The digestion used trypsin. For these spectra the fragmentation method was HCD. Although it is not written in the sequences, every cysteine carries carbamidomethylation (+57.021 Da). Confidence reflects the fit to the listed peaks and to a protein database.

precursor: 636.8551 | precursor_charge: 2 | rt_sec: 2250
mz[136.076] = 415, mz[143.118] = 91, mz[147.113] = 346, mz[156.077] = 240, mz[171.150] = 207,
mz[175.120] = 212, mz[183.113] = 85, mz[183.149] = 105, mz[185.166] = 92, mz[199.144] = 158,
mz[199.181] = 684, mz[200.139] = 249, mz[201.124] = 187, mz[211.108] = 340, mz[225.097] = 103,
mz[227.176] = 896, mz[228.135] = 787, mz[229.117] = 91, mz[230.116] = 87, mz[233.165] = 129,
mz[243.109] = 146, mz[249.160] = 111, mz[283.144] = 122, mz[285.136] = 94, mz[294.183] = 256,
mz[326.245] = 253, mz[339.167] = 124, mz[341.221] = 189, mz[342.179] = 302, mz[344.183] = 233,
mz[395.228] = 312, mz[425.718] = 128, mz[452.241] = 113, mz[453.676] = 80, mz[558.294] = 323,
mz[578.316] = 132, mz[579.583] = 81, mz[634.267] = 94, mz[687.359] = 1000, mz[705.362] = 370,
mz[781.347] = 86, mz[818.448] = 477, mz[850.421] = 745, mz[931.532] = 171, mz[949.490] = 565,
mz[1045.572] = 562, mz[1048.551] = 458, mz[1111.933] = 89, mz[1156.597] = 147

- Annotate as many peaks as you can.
  y1+ at 147.113, y2+ at 294.183, y3+ at 395.228, y4+ at 558.294, y5+ at 705.362, y6+ at 818.448, y7+ at 931.532, y8+ at 1045.572, b2+ at 228.135, b3+ at 342.179, y5-H2O+ at 687.359, y5-H2O++ at 344.183, y9-NH3+ at 1156.597, y9-H2O++ at 578.316, b2-NH3+ at 211.108, a2+ at 200.139, int(LL-CO) at 199.181, int(LL) at 227.176, int(QN) at 243.109, int(NLL) at 341.221, imm Y at 136.076

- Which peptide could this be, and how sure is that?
  VQNLLFYTFK (near certain)

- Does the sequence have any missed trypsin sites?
  It has none.

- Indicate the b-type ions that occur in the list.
  b2 and b3.

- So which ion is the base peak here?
  m/z 687.359 is identified as y5-H2O+, representing the last 5 residues (FYTFK), charge 1+ after loss of water.

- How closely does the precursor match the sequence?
  m/z calculated: 636.8530. Resulting error: +3.3 ppm.